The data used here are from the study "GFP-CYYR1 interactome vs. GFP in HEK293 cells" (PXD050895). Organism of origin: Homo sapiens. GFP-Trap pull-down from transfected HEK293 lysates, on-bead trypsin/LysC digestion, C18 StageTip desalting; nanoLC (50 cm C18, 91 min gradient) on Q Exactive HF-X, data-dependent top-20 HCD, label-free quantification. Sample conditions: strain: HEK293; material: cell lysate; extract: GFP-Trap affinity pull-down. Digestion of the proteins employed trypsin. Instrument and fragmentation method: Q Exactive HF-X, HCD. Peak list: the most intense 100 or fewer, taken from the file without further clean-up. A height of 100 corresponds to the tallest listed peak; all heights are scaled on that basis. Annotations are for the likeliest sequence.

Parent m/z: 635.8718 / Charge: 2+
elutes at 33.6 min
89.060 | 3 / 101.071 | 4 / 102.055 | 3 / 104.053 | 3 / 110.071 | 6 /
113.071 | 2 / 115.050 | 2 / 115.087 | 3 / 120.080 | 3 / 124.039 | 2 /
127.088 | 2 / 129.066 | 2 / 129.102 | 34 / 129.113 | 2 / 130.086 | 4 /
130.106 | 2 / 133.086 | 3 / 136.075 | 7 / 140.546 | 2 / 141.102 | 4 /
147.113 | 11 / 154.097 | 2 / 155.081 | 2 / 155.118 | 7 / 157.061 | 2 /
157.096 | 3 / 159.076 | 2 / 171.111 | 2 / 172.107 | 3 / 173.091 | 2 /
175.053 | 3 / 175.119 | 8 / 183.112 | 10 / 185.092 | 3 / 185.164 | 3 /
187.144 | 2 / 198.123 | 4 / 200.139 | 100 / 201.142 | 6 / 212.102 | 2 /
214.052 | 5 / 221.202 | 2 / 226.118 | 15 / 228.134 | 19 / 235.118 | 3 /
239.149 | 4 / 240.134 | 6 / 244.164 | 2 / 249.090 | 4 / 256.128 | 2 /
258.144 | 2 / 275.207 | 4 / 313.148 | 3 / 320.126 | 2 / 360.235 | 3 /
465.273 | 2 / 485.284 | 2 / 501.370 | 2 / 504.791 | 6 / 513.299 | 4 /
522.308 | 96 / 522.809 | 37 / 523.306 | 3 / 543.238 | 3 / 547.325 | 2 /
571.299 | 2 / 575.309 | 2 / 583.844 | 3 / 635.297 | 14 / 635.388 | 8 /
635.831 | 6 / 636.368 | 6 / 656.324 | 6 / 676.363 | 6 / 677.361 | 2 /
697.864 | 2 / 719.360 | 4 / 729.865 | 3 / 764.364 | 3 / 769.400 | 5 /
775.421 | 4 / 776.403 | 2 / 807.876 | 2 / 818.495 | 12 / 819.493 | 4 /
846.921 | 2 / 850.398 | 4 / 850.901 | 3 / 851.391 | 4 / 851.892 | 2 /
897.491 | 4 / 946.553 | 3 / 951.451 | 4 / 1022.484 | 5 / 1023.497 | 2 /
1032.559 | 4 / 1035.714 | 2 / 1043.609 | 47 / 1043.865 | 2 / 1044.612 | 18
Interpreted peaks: 200.139 [a(2)], 522.308 [y(9)²⁺], 1043.609 [y(9)], 522.809 [y(9)²⁺ iso1], 129.102 [y(1)-H2O], 228.134 [b(2)], 1044.612 [y(9) iso1], 226.118 [internal PQ], 818.495 [y(7)], 147.113 [y(1)], 656.324 [internal PQSTEI], 201.142 [a(2) iso1], 198.123 [internal PQ-CO], 130.086 [y(1)-NH3], 275.207 [y(2)], 513.299 [y(9)-H2O²⁺], 101.071 [Q immonium], 819.493 [y(7) iso1], 543.238 [internal PQSTE], 523.306 [y(9)²⁺ iso2], 102.055 [E immonium], 313.148 [internal PQS], 946.553 [y(8)], 130.106 [y(1)-H2O iso1], 501.370 [y(4)]
Putative IDs:
  NIPQSTEILKK | 99%
Modifications: none; Calculated monoisotopic mass: 1269.7293 Da; Precursor mass error: -0.2 ppm; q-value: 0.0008; Protein match: Proteasome assembly chaperone 1 (PSMG1, O95456)